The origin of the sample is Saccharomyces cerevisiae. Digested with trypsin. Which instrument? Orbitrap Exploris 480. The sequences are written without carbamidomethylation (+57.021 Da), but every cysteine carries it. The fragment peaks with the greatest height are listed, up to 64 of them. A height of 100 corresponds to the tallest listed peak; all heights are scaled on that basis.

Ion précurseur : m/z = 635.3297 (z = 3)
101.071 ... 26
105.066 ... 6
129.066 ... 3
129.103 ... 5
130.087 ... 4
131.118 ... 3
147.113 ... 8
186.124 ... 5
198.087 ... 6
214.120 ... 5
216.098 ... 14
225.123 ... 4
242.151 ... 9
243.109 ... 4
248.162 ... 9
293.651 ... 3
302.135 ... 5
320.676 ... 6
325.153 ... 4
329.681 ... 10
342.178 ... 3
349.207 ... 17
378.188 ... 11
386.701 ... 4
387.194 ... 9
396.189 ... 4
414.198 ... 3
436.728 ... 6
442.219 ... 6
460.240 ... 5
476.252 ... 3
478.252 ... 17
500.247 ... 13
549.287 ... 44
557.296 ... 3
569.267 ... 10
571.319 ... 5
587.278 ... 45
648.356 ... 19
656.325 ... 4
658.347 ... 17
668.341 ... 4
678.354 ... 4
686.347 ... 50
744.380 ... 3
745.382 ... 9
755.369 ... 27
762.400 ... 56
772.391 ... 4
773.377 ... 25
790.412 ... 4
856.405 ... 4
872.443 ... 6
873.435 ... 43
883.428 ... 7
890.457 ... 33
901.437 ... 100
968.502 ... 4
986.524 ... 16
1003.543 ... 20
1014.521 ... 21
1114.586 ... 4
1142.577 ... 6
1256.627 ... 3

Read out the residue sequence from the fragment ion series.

The neutral mass is 1902.967 Da for the 3+ precursor at m/z 635.3297.

Starting from water plus a proton (19.018), the y series reads from the C-terminus:
y1 147.113: +128.095 = K
y2 248.162: +101.049 = T
y3 349.207: +101.045 = T
y4 478.252: +129.045 = E
y5 549.287: +71.035 = A
y6 648.356: +99.069 = V
y7 762.400: +114.044 = N
y8 890.457: +128.057 = Q
y9 1003.543: +113.086 = L/I
Remainder from the last y ion to MH+: 900.43 = a stretch that the mass alone does not identify

b ladder (N-terminus first), start = proton (1.007):
b? 500.247: +499.240 = a stretch that the mass alone does not identify
b? 587.278: +87.031 = S
b? 686.347: +99.069 = V
b? 773.377: +87.030 = S
b? 901.437: +128.060 = Q
b? 1014.521: +113.084 = L/I
b? 1142.577: +128.056 = Q
b? 1256.627: +114.050 = N

Sequence with mass gaps: [gap 499.240]SVSQLQNVAETTK. L stands for leucine or isoleucine, which have the same mass.

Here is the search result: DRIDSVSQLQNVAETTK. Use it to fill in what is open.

- DRID: calculated 499.239, observed 499.240
Calculated mass 1902.965 Da; observed 1902.967 Da.

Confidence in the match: 0.99
Ion assignments: b8 at 901.437; y7 at 762.400; b6 at 686.347; b5 at 587.278; y5 at 549.287; y8-NH3 at 873.435; y8 at 890.457; b7-H2O at 755.369; Q immonium at 101.071; b7 at 773.377; b9 at 1014.521; y9 at 1003.543; y6 at 648.356; y3 at 349.207; a6 at 658.347; y4 at 478.252; y9-NH3 at 986.524; internal SQ at 216.098; b4 at 500.247; b7-H2O 2+ at 378.188; b5-H2O at 569.267; a7 at 745.382; b7 2+ at 387.194; internal QL at 242.151; y2 at 248.162; y1 at 147.113; b8-H2O at 883.428; y8-H2O 2+ at 436.728; internal SQ-H2O at 198.087; b10 at 1142.577; y8-H2O at 872.443; b8-H2O 2+ at 442.219; internal NV at 214.120; y1-H2O at 129.103; internal NV-CO at 186.124; y4-H2O at 460.240; internal DSV at 302.135; internal QN at 243.109; b12 2+ at 678.354; b6-H2O at 668.341; a10 at 1114.586; y1-NH3 at 130.087; b11 at 1256.627; internal QNV at 342.178; internal NVAE at 414.198; y10-H2O 2+ at 557.296